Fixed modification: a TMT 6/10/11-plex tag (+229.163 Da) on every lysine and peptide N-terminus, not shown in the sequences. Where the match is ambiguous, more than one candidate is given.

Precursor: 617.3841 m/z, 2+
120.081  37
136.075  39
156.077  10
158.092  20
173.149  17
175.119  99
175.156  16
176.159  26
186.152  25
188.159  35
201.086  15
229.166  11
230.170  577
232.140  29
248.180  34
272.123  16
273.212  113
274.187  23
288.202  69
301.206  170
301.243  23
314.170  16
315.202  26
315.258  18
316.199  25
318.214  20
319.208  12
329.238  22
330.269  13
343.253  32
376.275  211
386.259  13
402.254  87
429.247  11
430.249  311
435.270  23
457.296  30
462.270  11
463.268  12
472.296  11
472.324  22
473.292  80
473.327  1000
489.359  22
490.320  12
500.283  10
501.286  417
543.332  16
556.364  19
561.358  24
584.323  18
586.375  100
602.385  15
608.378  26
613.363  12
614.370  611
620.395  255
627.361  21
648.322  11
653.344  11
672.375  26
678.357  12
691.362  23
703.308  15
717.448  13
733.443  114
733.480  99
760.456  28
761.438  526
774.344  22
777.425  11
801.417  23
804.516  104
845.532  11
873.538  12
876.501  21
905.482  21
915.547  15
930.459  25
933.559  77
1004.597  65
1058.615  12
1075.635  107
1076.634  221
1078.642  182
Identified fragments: y2 (473.33); b4 (614.37); cleaved tag (230.17); b5 (761.44); b3 (501.29); b2 (430.25); y3 (620.40); y1 (376.28); b1 (301.21); a5 (733.44); a1 (273.21); y5 (804.52); a4 (586.38); y4 (733.48); a2 (402.25); a3 (473.29); y6 (933.56); Imm-F (120.08); precursor-18^2+ (608.38); internal EAL (314.17); internal EA (201.09); y3-18 (602.39); y6-18 (915.55); internal ALFP (429.25)
Rank 1: AEALFPK
Confidence in the match: very high
Lower-ranked matches: none in contention
Calculated mass: 1232.7535 Da; Precursor error: +0.2 ppm; Matched intensity: 73%; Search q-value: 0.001; Observed mass: 1232.754 Da; Residues the ladder does not order: none

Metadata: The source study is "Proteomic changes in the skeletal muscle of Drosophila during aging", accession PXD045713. The sample was sourced from Drosophila melanogaster. Recorded for this sample: run type: fraction series; strain: w1118; material: thorax (skeletal muscle), male; mixed conditions: age 1 week and 8 weeks; fraction: 2. Protease: trypsin. Instrument: Orbitrap Fusion, HCD.